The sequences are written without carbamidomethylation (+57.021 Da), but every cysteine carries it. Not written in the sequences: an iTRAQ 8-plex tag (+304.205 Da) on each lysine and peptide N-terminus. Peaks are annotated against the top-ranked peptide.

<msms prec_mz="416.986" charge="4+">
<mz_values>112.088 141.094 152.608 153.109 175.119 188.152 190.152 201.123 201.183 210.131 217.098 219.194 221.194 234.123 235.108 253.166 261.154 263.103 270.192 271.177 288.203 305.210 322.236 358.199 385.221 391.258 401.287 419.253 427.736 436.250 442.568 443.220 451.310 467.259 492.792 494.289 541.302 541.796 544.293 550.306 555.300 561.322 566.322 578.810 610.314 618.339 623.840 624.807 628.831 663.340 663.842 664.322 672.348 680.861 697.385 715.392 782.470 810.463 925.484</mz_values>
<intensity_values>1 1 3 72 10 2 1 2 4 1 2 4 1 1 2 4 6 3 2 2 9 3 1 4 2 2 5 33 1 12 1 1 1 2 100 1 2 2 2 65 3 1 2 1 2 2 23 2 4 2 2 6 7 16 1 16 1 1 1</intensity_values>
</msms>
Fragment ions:
175.119,y1 +R
288.203,y2 +I
401.287,y3 +I
561.322,y4 +C
618.339,y5 +G
715.392,y6 +P
358.199,y6^2
436.250,y7^2 +R
492.792,y8^2 +L
550.306,y9^2 +D
623.840,y10^2 +F
419.253,b1 +N
566.322,b2 +F
270.192,y2-H2O
271.177,y2-NH3
544.293,y4-NH3
427.736,y7-NH3^2
541.302,y9-H2O^2
541.796,y9-NH3^2
663.340,b3-H2O
664.322,b3-NH3
467.259,b5-NH3^2
391.258,a1
235.108,internal FD-CO
263.103,internal FD
385.221,internal DLR
112.088,imm R-NH3
305.210,intact tag
Plausible peptides:
#1 NFDLRPGCIIR [0.99]
Mods: only the fixed ones | Intensity explained: 68% | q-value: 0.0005 | From protein: S-adenosylmethionine synthase (PHATRDRAFT_bd913, B7S466) | Order not fixed by the main ion series: none

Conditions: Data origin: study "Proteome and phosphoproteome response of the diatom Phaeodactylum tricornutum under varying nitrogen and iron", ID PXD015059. Sampled organism(s): Phaeodactylum tricornutum. Experimental condition: material: cells. Digest: trypsin. The spectra were recorded on LTQ Orbitrap Velos.